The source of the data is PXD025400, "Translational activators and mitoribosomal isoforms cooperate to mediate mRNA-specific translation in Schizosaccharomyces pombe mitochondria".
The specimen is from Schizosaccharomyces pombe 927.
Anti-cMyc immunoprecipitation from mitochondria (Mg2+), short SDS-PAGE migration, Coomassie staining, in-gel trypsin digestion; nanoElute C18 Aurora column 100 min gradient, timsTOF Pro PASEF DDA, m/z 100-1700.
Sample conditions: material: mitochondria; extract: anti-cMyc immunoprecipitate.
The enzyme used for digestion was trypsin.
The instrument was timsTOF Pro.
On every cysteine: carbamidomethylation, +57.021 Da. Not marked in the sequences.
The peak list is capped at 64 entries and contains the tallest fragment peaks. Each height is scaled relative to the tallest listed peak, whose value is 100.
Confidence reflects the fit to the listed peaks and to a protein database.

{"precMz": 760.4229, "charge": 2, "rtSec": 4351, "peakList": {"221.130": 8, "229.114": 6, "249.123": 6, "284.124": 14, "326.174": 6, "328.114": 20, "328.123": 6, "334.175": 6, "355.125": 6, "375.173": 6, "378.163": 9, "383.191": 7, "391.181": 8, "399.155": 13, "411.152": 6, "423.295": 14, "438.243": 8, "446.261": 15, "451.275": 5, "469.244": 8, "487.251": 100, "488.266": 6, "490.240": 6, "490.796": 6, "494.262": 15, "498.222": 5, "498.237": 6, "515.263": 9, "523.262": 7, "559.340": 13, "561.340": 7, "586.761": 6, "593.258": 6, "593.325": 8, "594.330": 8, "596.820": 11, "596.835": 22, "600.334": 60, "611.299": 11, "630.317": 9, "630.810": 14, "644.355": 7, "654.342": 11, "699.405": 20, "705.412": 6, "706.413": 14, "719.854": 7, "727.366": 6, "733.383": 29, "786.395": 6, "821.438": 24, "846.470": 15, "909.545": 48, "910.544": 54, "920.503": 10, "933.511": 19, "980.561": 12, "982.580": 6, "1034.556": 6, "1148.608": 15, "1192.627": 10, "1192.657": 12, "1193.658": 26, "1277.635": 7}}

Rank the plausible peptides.
  VIDPDAPIVIPADGK: 99%

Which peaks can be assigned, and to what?
internal-PDA (284.124), internal-DPD (328.114), internal-PIVI (423.295), y9-H2O++ (446.261), y5-H2O (469.244), y5 (487.251), y10++ (490.796), internal-PDAPI (494.262), internal-PDAPIV (593.325), y12++ (596.835), y6 (600.334), b6 (611.299), y13++ (654.342), y7 (699.405), b8 (821.438), y9 (909.545), y9 M+1 (910.544), b9 (920.503), y10 (980.561), y12 (1192.657)

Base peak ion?
What appears at m/z 487.251 is y5, namely the last 5 residues (PADGK), charge 1+.